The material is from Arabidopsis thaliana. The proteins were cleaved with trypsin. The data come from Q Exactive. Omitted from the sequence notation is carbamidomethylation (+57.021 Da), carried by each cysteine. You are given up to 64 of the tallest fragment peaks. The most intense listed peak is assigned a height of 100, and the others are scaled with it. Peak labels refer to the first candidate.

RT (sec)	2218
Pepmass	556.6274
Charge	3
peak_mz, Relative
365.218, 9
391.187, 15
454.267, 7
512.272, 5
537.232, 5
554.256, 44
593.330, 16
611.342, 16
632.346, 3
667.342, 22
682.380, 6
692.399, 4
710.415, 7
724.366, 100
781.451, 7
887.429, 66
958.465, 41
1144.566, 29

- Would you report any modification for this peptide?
  No reportable modification.

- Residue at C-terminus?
  Residue: arginine (R).

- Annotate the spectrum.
  * 554.256 = y(4)
* 667.342 = y(5) +L
* 724.366 = y(6) +G
* 887.429 = y(7) +Y
* 958.465 = y(8) +A
* 1144.566 = y(10) +SV
* 611.342 = b(6)
* 710.415 = b(7) +V
* 781.451 = b(8) +A
* 537.232 = y(4)-NH3
* 593.330 = b(6)-H2O
* 692.399 = b(7)-H2O
* 454.267 = int. PVSVA

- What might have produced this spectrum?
  VEVPVSVAYGLYSER
Conf.: secure

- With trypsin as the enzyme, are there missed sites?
  Zero.